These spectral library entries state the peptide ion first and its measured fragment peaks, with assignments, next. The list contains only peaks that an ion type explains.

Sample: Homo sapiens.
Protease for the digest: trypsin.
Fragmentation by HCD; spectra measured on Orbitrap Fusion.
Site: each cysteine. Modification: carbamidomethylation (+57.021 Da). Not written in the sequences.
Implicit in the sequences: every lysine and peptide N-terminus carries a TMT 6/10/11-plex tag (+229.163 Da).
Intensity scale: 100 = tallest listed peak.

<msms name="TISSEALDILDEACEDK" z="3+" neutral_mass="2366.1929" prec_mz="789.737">
<mzs>230.169 376.274 491.303 620.341 747.411 780.388 818.442 851.422 1046.555 1095.483</mzs>
<intensities>100.0 53.6 14.9 15.5 20.5 14.5 23.5 6.9 37.5 7.7</intensities>
<ion>"cleaved tag" "y1" "y2" "y3" "b5" "y4" "b6" "y5" "b8" "y7"</ion>
</msms>
Estimated confidence: almost certain, 98%

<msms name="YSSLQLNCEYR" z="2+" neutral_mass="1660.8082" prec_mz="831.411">
<mzs>133.043 136.075 158.092 175.119 228.133 230.170 242.147 275.078 290.079 321.153 338.182 365.238 393.233 404.119 452.261 480.263 539.293 549.287 567.297 610.225 627.243 662.358 680.381 724.265 741.289 780.440 808.440 822.407 822.896 854.367 921.523 965.412 982.429 1035.556 1095.505 1182.539 1269.591 1324.616 1487.667</mzs>
<intensities>8.8 15.5 13.3 41.5 4.9 100.0 4.7 5.0 5.4 8.4 39.8 20.4 24.4 3.8 4.0 14.3 7.0 4.6 20.4 6.4 3.9 3.3 25.5 9.9 5.2 5.3 44.8 5.1 8.1 9.0 14.9 3.7 10.7 10.8 7.8 9.3 30.6 5.2 12.6</intensities>
<ion>"imm. C(cam)" "imm. Y" "y1-17" "y1" "internal LN" "cleaved tag" "internal LQ" "internal NC" "internal CE" "y2-17" "y2" "a1" "b1" "internal NCE" "a2" "b2" "a3" "b3-18" "b3" "y4-17" "y4" "b4-18" "b4" "y5-17" "y5" "a5" "b5" "prec-18^2" "prec-17^2" "y6" "b6" "y7-17" "y7" "b7" "y8" "y9" "y10" "b9" "b10"</ion>
</msms>
Estimated confidence: almost certain, 99%